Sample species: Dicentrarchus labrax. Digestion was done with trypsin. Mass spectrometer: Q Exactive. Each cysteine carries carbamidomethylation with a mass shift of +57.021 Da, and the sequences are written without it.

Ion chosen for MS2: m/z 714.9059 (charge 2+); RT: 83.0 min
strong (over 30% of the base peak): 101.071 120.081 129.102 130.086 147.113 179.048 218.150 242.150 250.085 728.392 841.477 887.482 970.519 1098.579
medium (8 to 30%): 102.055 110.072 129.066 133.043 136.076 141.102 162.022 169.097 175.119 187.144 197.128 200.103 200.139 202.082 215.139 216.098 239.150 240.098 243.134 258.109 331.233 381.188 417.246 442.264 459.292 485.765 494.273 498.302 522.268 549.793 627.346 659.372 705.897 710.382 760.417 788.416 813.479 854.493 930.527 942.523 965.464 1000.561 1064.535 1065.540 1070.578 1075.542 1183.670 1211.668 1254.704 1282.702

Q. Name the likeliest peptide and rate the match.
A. VRLEETLEQLAK
Assignment confidence: 99%

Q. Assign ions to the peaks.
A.
101.071 → Imm-Q
102.055 → Imm-E
129.102 → y1-H2O+
130.086 → y1-NH3+
147.113 → y1+
200.139 → y2-H2O+
218.150 → y2+
239.150 → b2-NH3+
331.233 → y3+
442.264 → y4-NH3+
459.292 → y4+
485.765 → b8++
498.302 → b4+
522.268 → y9-NH3++
549.793 → b9++
627.346 → b5+
705.897 → parent-H2O++
710.382 → b6-H2O+
728.392 → b6+
813.479 → a7+
841.477 → b7+
942.523 → a8+
970.519 → b8+
1070.578 → a9+
1098.579 → b9+
1183.670 → a10+
1211.668 → b10+
1254.704 → a11+
1282.702 → b11+

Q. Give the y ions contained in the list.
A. y1, y2, y3 and y4.

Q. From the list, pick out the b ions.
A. b4, b5, b6, b7, b8, b9, b10 and b11.

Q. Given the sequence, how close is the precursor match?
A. Against the calculated m/z of 714.9065, the error is -0.8 ppm.

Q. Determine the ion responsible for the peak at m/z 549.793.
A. Peak m/z 549.793 -> b9++: the first 9 residues (VRLEETLEQ), charge 2+.